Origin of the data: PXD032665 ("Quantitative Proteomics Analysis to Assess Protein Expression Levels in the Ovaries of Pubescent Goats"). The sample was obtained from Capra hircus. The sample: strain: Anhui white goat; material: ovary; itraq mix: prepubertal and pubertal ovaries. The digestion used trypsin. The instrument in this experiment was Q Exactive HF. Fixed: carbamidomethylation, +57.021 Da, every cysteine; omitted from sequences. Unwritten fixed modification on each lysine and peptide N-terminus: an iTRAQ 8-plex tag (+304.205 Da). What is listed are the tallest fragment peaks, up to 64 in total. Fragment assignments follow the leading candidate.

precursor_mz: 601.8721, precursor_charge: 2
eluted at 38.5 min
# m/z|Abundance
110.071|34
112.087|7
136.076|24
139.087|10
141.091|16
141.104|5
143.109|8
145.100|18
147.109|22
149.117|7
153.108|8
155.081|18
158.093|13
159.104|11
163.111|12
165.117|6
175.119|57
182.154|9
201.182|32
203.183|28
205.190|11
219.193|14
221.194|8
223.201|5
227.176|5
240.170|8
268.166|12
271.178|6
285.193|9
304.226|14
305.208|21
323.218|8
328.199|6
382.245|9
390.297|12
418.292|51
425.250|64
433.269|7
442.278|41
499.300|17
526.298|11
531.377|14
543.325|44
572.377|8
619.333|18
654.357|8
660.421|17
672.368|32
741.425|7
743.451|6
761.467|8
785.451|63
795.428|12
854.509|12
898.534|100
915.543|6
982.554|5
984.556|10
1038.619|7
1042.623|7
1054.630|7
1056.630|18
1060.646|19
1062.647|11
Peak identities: {"imm(R-NH3)": 112.087, "internal PG": 155.081, "y1-NH3": 158.093, "y1": 175.119, "internal PGI": 268.166, "y2-NH3": 271.178, "y3-NH3": 328.199, "a1": 390.297, "b1": 418.292, "y4-NH3": 425.250, "y4": 442.278, "y5-NH3": 526.298, "b2": 531.377, "y5": 543.325, "y6-H2O": 654.357, "b3": 660.421, "y6": 672.368, "b4-H2O": 743.451, "b4": 761.467, "y7": 785.451, "b6": 915.543}
Putative peptide: IIETPGIR - 0.99
Calculated mass: 1201.7337 Da; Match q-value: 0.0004; Protein match: Leucine-rich PPR motif-containing protein, mitochondrial (LRPPRC, A0A452FEX5); Residues: 908-915; Protein's organism: Capra hircus; Neutral mass: 1201.730 Da